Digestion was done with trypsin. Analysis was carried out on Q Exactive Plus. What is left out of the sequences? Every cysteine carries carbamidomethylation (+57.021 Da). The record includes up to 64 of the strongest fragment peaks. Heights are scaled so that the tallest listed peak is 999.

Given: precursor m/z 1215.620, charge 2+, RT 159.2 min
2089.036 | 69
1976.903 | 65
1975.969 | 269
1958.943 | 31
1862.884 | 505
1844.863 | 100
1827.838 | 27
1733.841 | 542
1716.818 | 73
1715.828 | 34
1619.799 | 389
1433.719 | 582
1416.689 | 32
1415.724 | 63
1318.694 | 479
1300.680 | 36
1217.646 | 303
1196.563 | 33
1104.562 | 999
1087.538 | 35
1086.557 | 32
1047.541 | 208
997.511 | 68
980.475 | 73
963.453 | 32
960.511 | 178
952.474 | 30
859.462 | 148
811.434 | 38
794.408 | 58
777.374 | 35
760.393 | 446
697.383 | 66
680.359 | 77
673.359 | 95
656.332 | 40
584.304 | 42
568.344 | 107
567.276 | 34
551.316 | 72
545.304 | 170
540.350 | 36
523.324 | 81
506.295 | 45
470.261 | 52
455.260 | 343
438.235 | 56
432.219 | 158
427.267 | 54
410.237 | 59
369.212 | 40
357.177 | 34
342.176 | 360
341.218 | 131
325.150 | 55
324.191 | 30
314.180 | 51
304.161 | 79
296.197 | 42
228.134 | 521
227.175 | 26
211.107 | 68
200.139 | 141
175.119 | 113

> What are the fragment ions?
y1 +R: 175.119
y2 +E: 304.161
y3 +Q: 432.219
y4 +L: 545.304
y5 +Q: 673.359
y6 +S: 760.393
y7 +V: 859.462
y8 +T: 960.511
y9 +S: 1047.541
y10 +G: 1104.562
y11 +L: 1217.646
y12 +T: 1318.694
y13 +D: 1433.719
y14 +W: 1619.799
y15 +N: 1733.841
y16 +E: 1862.884
y17 +L: 1975.969
y18 +L: 2089.036
b2 +NL: 228.134
b3 +N: 342.176
b4 +L: 455.260
b5 +L: 568.344
b6 +E: 697.383
b7 +N: 811.434
b8 +W: 997.511
y5-NH3: 656.332
y10-H2O: 1086.557
y10-NH3: 1087.538
y12-H2O: 1300.680
y13-NH3: 1416.689
y15-H2O: 1715.828
y15-NH3: 1716.818
y16-H2O: 1844.863
y17-NH3: 1958.943
b2-NH3: 211.107
b3-NH3: 325.150
b4-NH3: 438.235
b5-NH3: 551.316
b6-NH3: 680.359
b7-NH3: 794.408
b8-NH3: 980.475
b10-NH3: 1196.563
a2: 200.139
a3: 314.180
a4: 427.267
a5: 540.350
int. LL: 227.175
int. LNL: 341.218
int. LEN: 357.177
int. NLLE: 470.261

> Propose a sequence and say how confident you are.
NLNLLENWDTLGSTVSQLQER 99%